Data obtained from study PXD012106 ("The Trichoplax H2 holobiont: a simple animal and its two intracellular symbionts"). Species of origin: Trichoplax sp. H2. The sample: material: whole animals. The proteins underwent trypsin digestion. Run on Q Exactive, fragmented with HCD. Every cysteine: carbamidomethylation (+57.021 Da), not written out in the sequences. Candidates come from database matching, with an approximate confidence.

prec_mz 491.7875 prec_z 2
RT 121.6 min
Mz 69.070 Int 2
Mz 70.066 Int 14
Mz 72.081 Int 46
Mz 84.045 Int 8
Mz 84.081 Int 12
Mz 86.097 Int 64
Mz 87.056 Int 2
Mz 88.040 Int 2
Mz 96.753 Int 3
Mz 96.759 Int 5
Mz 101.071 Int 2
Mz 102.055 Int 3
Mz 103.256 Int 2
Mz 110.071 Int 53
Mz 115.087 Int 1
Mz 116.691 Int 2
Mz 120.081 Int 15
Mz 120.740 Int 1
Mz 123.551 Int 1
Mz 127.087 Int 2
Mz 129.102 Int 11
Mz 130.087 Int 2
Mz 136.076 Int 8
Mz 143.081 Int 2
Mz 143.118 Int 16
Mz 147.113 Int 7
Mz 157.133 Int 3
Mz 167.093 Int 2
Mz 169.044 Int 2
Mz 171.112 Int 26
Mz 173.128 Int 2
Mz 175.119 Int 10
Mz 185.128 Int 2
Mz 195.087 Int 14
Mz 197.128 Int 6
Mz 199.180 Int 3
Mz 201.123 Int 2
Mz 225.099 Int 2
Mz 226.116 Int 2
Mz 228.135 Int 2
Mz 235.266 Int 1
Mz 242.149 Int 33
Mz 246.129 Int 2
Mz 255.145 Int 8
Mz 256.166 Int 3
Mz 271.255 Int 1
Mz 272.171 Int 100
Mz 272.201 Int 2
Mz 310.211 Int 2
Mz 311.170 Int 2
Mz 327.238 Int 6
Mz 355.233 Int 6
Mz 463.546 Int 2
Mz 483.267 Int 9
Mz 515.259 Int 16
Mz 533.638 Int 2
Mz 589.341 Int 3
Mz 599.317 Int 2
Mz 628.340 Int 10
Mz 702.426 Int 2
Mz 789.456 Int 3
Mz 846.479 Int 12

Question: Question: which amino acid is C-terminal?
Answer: R, arginine.

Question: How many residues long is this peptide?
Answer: Residue count: 10.

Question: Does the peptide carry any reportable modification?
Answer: None to report.

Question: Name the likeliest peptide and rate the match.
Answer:
1. VAALIGADPR | near certain, 98%

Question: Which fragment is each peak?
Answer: {"y1": 175.119, "y2": 272.171, "y5": 515.259, "y6": 628.340, "b2": 171.112, "b3": 242.149, "b4": 355.233, "y2-NH3": 255.145, "a2": 143.118, "a4": 327.238, "internal AA-CO": 115.087, "internal AA": 143.081, "internal AL-CO": 157.133, "internal AL": 185.128, "internal AAL": 256.166, "immonium P": 70.066, "immonium V": 72.081, "immonium L/I": 86.097, "immonium D": 88.040}
Apparently also in the isolation window: HGSLGFLPR/2 at m/z 492.27, with b2 195.087, y5 589.341, y6 702.426, y7 789.456, y8 846.479